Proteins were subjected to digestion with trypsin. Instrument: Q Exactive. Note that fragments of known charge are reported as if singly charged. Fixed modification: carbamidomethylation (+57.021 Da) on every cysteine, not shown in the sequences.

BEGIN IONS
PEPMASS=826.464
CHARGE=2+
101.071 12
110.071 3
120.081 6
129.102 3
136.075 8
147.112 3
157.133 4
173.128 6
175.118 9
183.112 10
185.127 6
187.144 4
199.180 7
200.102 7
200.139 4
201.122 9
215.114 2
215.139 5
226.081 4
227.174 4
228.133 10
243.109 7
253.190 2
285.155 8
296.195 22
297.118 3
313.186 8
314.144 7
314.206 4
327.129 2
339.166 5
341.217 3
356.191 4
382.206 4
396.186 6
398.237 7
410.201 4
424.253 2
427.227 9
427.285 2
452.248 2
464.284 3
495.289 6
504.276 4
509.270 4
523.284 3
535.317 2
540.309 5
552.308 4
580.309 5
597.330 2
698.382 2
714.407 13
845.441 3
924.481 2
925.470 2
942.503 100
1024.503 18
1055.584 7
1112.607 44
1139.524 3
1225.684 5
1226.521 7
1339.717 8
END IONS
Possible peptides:
1. IAQNLGLPMPISLER (99%)
Chemical formula: C73H126N20O21S
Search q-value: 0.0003
Residues whose order the peaks leave open: I1-A2, P10-I11, S12-E14
Marked peaks:
| m/z | ion |
|---|---|
| 101.07 | imm Q |
| 157.13 | a2 |
| 173.13 | internal IS-CO |
| 175.12 | y1 |
| 183.11 | internal IS-H2O |
| 185.13 | b2 |
| 200.10 | internal AQ |
| 200.14 | internal NL-CO |
| 201.12 | internal IS |
| 215.11 | internal QN-CO |
| 228.13 | internal NL |
| 243.11 | internal QN |
| 285.16 | internal NLG |
| 296.20 | internal ISL-H2O |
| 313.19 | b3 |
| 314.14 | internal AQN |
| 314.21 | internal ISL |
| 356.19 | internal QNL |
| 398.24 | internal NLGL |
| 410.20 | b4-NH3 |
| 427.23 | b4 |
| 504.28 | y4 |
| 523.28 | b5-NH3 |
| 540.31 | b5 |
| 580.31 | b6-NH3 |
| 597.33 | b6 |
| 714.41 | y6 |
| 845.44 | y7 |
| 924.48 | y8-H2O |
| 925.47 | y8-NH3 |
| 942.50 | y8 |
| 1055.58 | y9 |
| 1112.61 | y10 |
| 1225.68 | y11 |
| 1339.72 | y12 |